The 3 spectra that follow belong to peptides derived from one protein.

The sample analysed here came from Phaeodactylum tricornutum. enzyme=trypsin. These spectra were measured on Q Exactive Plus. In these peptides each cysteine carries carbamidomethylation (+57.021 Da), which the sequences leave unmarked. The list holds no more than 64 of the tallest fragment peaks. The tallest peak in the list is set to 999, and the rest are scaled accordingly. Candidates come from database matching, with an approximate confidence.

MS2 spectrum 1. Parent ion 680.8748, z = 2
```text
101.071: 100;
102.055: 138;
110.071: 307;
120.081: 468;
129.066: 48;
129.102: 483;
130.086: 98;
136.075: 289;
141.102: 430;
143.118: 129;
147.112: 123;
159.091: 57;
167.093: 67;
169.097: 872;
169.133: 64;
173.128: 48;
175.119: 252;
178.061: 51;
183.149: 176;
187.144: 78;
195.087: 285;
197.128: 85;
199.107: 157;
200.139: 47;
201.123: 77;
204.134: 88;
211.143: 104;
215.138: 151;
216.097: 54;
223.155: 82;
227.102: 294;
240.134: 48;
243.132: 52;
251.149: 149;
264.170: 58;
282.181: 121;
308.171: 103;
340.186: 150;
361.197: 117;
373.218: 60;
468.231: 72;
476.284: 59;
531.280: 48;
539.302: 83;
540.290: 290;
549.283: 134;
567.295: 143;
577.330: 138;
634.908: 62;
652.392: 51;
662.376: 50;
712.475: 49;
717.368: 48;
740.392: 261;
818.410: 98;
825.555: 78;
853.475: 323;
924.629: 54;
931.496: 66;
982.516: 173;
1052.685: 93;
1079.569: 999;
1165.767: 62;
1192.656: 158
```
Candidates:
1. APLPELYTSTLR, probability 0.99
Ions assigned: imm. E (102.06) | imm. Y (136.08) | a2 (141.10) | b2 (169.10) | y1 (175.12) | int. PL-CO (183.15) | int. TL-CO (187.14) | int. TL-H2O (197.13) | int. PE-CO (199.11) | int. PL (211.14) | int. TL (215.14) | int. PE (227.10) | int. EL (243.13) | b3-H2O (264.17) | b3 (282.18) | int. LPE (340.19) | y4 (476.28) | y9-H2O^2 (531.28) | y9^2 (540.29) | y5 (577.33) | y6 (740.39) | y7 (853.48) | y8 (982.52) | y9 (1079.57) | y10 (1192.66)

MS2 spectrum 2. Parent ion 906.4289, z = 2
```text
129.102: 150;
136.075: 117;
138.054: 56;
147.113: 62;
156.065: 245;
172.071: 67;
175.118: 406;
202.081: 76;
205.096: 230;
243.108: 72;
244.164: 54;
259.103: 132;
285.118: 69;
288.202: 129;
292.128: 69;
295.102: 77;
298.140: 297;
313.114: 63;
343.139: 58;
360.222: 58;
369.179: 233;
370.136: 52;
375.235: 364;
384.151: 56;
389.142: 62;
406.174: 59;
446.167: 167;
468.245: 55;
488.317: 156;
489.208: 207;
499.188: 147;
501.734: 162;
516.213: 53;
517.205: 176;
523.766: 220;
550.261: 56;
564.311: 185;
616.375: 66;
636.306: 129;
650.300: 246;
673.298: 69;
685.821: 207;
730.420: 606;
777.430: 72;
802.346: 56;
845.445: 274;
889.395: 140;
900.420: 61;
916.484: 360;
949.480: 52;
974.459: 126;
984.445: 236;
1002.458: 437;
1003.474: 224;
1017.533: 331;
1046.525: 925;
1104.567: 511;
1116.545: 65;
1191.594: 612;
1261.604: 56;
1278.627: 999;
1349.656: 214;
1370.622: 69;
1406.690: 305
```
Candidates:
1. FGSNGASSSTADNQISLR, probability 0.99
Ions assigned: int. NG (172.07) | y1 (175.12) | int. SN (202.08) | b2 (205.10) | int. NQ (243.11) | int. GSN (259.10) | y2 (288.20) | b3 (292.13) | y3 (375.24) | b4-NH3 (389.14) | b4 (406.17) | b5-NH3 (446.17) | y4 (488.32) | b6-H2O (516.21) | b6-NH3 (517.21) | y5 (616.38) | y6 (730.42) | y7 (845.45) | y8 (916.48) | y9 (1017.53) | y10 (1104.57) | y11 (1191.59) | y12-NH3 (1261.60) | y12 (1278.63) | y13 (1349.66) | y14 (1406.69)

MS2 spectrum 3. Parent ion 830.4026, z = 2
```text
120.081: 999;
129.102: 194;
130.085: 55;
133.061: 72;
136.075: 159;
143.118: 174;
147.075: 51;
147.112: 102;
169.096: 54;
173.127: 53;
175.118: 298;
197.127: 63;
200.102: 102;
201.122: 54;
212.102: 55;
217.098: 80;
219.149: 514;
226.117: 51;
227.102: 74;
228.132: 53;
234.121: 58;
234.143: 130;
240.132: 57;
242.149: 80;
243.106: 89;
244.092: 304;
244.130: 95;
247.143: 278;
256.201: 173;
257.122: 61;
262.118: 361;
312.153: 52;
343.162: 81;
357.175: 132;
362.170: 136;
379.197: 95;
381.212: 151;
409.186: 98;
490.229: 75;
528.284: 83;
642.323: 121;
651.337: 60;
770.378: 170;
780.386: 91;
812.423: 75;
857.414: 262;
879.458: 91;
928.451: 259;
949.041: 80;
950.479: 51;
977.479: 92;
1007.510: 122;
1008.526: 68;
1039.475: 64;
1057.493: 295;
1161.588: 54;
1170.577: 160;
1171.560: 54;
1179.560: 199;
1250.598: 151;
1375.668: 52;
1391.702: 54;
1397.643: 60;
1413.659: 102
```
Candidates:
1. FVDQLEASGANFFSK, probability 0.99
Ions assigned: imm. F (120.08) | y1-H2O (129.10) | y1-NH3 (130.09) | y1 (147.11) | a2 (219.15) | int. NF-CO (234.12) | y2 (234.14) | int. QL (242.15) | int. GAN (243.11) | int. DQ (244.09) | b2 (247.14) | int. NF (262.12) | int. VDQ (343.16) | int. DQL (357.18) | b3 (362.17) | y3 (381.21) | int. NFF (409.19) | b4 (490.23) | y4 (528.28) | y5 (642.32) | y7 (770.38) | y8 (857.41) | y9 (928.45) | y10-H2O (1039.48) | y10 (1057.49) | y11 (1170.58) | y13 (1413.66)

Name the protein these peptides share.
Transmembrane protein (PTTT1_LOCUS23403, A0A8J9X425).

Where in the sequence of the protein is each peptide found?
FGSNGASSSTADNQISLR (84-101), APLPELYTSTLR (102-113), FVDQLEASGANFFSK (195-209).

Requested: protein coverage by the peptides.
Coverage: 45 of 456 residues, 10%.